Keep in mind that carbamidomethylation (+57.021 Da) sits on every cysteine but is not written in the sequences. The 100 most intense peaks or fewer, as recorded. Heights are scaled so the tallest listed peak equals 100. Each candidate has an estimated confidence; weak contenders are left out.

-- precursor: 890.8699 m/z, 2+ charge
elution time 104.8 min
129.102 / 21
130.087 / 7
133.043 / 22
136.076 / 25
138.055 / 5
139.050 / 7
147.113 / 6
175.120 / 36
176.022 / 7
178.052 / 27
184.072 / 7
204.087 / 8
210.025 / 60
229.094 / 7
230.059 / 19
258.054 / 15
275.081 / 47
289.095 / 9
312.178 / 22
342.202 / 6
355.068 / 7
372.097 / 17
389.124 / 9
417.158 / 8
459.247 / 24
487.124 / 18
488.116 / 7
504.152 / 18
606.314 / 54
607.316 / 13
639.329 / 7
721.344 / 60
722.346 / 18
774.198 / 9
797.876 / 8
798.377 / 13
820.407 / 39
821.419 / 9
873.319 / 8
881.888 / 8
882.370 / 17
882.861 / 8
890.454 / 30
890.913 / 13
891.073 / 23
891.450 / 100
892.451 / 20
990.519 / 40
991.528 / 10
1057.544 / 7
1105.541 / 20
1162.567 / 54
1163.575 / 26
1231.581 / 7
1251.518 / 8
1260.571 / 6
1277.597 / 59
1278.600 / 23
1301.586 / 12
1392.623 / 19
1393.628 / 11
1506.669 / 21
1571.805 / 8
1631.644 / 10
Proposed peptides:
  CNNDN(+0.98)GDVAVDFFHR, confident
Elemental formula: C74H105N23O27S
Theoretical neutral mass: 1779.7271 Da
Share of listed intensity explained: 58%
Cleavages seen: 12 of 14
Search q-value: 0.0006
Order not shown by the fragments: C1-N2, V8-A9
Peak assignments: 133.043: a1, 175.120: y1, 229.094: internal NN, 258.054: b2-NH3, 275.081: b2, 312.178: y2, 372.097: b3-NH3, 389.124: b3, 459.247: y3, 487.124: b4-NH3, 504.152: b4, 606.314: y4, 607.316: y4 isotope, 721.344: y5, 722.346: y5 isotope, 774.198: b7-NH3, 820.407: y6, 882.370: parent-NH3++, 990.519: y8, 991.528: y8 isotope, 1105.541: y9, 1162.567: y10, 1163.575: y10 isotope, 1260.571: y11-NH3, 1277.597: y11, 1278.600: y11 isotope, 1392.623: y12, 1393.628: y12 isotope, 1506.669: y13

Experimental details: Sample: Arabidopsis thaliana. Recorded for this sample: material: seedlings, GFP immunoprecipitate. Protease for the digest: trypsin. Spectra were acquired on Q Exactive Plus.